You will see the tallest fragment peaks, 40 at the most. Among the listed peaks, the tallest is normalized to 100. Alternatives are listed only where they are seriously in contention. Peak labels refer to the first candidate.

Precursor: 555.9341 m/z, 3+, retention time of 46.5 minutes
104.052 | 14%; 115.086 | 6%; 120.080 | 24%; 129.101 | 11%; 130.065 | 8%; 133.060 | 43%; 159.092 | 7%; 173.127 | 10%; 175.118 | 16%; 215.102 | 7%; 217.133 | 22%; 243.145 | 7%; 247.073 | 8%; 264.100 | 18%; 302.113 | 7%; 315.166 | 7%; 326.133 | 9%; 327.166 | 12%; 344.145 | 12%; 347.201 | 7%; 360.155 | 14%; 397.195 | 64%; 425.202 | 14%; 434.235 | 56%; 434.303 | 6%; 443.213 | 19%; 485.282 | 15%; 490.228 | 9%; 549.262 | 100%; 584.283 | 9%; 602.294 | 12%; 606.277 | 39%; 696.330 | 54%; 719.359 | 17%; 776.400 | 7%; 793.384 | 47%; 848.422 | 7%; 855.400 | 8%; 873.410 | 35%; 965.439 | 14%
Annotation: 175.118 y1 | 347.201 y3 | 434.235 y4 | 549.262 y5 | 696.330 y6 | 793.384 y7 | 397.195 y7 2+ | 965.439 y9 | 315.166 b3 | 602.294 b5 | 873.410 b8 | 584.283 b5-H2O | 855.400 b8-H2O | 302.113 internal DW | 360.155 internal DPF | 120.080 immonium F | 159.092 immonium W
Peptide: AKDWTVGDPFDSTAR
Probability correct: 99%
Mods: none; Chemical formula: C73H108N20O25; Precursor error: +0.6 ppm; Bond coverage: 9 of 14

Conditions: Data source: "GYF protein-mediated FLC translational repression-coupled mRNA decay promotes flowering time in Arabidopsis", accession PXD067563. The sample was sourced from Arabidopsis thaliana. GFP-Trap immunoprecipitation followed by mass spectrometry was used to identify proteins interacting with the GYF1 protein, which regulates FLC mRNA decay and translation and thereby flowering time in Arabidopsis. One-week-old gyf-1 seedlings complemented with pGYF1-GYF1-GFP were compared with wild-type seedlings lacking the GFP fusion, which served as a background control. The sample: material: seedlings; time: 1 week old; genotype: wild type; treatment: GFP-Trap pull-down; extract: GFP-Trap immunoprecipitate, on-bead digest. Digestion was done with trypsin. Spectra were recorded on Orbitrap Eclipse using HCD fragmentation.